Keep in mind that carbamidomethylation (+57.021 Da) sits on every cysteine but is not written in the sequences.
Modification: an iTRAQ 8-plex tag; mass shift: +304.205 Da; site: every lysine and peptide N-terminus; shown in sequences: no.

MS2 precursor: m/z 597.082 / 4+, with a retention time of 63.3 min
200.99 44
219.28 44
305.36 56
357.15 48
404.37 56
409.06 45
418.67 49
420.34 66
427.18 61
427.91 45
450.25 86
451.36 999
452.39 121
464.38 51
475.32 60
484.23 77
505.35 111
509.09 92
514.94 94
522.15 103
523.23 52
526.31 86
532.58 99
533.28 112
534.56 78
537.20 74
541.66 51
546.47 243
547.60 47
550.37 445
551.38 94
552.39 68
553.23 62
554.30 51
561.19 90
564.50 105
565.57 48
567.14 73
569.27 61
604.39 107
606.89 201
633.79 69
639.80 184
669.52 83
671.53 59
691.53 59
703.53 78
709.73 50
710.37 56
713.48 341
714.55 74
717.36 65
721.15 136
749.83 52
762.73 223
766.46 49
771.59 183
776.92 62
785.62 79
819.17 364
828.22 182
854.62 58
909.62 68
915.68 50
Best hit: DLGTYINDYVTLYVK, probability 99%
Elemental formula: C97[13C]14H173N23[15N]2O32
Calculated monoisotopic mass: 2384.3089 Da
Protein: Beta-mannosidase (Manba, Q4FZV0)
Measured neutral mass: 2384.299 Da
Fragment assignments: y_1 451.36 | y_2 550.37 | y_3 713.48 | b_11-H2O 2+ 771.59 | b_12-H2O 2+ 828.22 | b_10-H2O 2+ 721.15 | y_1 13C 452.39 | b_2 533.28 | a_2 505.35 | y_2 13C 551.38 | y_3 13C 714.55 | b_1 420.34 | b_4 691.53 | b_5 854.62 | y_10 2+ 766.46

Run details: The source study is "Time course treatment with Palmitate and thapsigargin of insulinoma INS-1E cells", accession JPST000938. Taxonomy: Rattus rattus. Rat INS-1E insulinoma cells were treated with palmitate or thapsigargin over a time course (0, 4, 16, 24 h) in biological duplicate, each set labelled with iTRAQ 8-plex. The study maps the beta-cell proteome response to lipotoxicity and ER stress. Conditions of this sample: material: INS-1E insulinoma cells; strain: INS-1E. Digested with trypsin. Fragmentation by CID; spectra measured on LTQ Orbitrap Velos. Fragments were measured at unit resolution, so match them within 0.5 m/z.